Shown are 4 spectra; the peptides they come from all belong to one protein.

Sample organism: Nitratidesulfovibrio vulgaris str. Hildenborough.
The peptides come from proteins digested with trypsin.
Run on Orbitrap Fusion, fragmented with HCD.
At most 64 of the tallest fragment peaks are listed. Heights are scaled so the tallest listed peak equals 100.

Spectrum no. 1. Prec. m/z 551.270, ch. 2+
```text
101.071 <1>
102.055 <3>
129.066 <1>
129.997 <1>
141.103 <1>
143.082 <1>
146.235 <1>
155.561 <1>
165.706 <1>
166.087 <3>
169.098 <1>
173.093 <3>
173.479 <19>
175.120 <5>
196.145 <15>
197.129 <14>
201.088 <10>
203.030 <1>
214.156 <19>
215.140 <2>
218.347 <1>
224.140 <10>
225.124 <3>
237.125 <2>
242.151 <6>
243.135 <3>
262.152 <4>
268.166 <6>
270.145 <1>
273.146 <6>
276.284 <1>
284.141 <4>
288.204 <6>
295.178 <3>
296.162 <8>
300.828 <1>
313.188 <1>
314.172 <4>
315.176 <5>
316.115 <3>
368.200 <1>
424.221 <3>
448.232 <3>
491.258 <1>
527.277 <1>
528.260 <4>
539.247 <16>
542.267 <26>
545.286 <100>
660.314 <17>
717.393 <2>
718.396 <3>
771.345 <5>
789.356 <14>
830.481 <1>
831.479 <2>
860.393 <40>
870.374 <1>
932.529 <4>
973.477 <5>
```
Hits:
1) QLAEDPWSR 0.99
Fragment annotation: a1 = 101.071, imm E = 102.055, int(AE-CO) = 173.093, y1 = 175.120, int(AE) = 201.088, a2 = 214.156, b2-H2O = 224.140, b2-NH3 = 225.124, b2 = 242.151, y2 = 262.152, y4++ = 273.146, int(PW) = 284.141, b3-H2O = 295.178, b3-NH3 = 296.162, b3 = 313.188, int(LAE) = 314.172, int(AED) = 316.115, b4-H2O = 424.221, y3 = 448.232, y4-H2O = 527.277, y4-NH3 = 528.260, b5-H2O = 539.247, precursor-H2O++ = 542.267, y4 = 545.286, y5 = 660.314, y6-H2O = 771.345, y6 = 789.356, y7 = 860.393, y8 = 973.477

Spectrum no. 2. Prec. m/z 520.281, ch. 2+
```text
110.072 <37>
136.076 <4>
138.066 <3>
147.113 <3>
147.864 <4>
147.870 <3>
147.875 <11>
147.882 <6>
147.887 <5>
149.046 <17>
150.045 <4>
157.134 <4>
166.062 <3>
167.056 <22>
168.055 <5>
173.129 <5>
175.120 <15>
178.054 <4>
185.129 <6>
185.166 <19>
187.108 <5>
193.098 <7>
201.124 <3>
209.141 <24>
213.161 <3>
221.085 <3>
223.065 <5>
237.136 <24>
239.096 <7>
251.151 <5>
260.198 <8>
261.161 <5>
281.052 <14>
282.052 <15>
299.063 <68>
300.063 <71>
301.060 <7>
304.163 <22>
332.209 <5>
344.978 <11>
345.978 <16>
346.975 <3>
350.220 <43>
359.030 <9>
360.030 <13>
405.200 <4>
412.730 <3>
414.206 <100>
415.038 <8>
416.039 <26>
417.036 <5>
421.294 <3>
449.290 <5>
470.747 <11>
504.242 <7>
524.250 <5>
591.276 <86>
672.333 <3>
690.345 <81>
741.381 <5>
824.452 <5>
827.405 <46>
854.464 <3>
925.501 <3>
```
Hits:
1) VIHVSAEER 0.99
Fragment annotation: imm H = 110.072, y1 = 175.120, a2 = 185.166, int(VS) = 187.108, int(HV-CO) = 209.141, b2 = 213.161, int(HV) = 237.136, int(IH) = 251.151, y2 = 304.163, b3-H2O = 332.209, b3 = 350.220, y7-H2O++ = 405.200, y7++ = 414.206, a4 = 421.294, b4 = 449.290, y8++ = 470.747, y4 = 504.242, y5 = 591.276, y6-H2O = 672.333, y6 = 690.345, y7 = 827.405

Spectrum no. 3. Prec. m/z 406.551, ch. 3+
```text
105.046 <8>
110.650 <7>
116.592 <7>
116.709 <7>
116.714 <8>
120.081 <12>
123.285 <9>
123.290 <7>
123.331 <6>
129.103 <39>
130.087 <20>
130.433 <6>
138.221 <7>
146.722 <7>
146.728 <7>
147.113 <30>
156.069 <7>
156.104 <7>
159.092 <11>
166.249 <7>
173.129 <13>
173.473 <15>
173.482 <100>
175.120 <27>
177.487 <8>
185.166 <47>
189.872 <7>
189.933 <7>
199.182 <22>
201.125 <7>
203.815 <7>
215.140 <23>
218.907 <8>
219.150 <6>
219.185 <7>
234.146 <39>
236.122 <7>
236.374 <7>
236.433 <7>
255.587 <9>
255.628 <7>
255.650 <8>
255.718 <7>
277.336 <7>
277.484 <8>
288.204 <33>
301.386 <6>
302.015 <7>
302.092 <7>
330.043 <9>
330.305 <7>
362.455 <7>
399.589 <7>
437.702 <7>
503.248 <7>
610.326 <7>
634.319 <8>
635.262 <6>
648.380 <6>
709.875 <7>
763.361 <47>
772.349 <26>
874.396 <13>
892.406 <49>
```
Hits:
1) VLLEEERDSK 0.99
Fragment annotation: y1-H2O = 129.103, y1-NH3 = 130.087, y1 = 147.113, a2 = 185.166, y2 = 234.146, y7-H2O++ = 437.702, y8++ = 503.248, y5 = 634.319, y6 = 763.361, y7-H2O = 874.396, y7 = 892.406

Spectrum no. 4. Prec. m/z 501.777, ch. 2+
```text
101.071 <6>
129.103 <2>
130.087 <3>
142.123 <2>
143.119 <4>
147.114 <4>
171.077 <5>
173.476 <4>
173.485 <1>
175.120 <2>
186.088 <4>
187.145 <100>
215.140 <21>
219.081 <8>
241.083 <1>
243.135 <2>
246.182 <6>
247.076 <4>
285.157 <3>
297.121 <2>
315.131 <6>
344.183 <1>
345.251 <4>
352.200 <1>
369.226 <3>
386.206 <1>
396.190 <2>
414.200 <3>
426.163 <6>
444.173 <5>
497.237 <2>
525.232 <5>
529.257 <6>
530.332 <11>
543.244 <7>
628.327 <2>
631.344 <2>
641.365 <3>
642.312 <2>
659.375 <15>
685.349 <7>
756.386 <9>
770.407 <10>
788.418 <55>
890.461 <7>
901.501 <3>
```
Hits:
1) TLEEGQVVK 0.99
Fragment annotation: imm Q = 101.071, y1-H2O = 129.103, y1-NH3 = 130.087, y1 = 147.114, int(GQ) = 186.088, a2 = 187.145, b2 = 215.140, int(LE) = 243.135, y2 = 246.182, int(GQV) = 285.157, int(EGQ-H2O) = 297.121, int(EGQ) = 315.131, b3 = 344.183, y3 = 345.251, int(EGQV) = 414.200, int(EEGQ) = 444.173, y5 = 530.332, y6-H2O = 641.365, y6 = 659.375, y7-H2O = 770.407, y7 = 788.418, y8 = 901.501

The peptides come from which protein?
Small ribosomal subunit protein bS1 (rpsA, Q726F8).

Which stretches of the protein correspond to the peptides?
VLLEEERDSK (188-197), TLEEGQVVK (204-212), QLAEDPWSR (451-459), VIHVSAEER (521-529).

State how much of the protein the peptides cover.
In residues: 37 of 577, or 6%.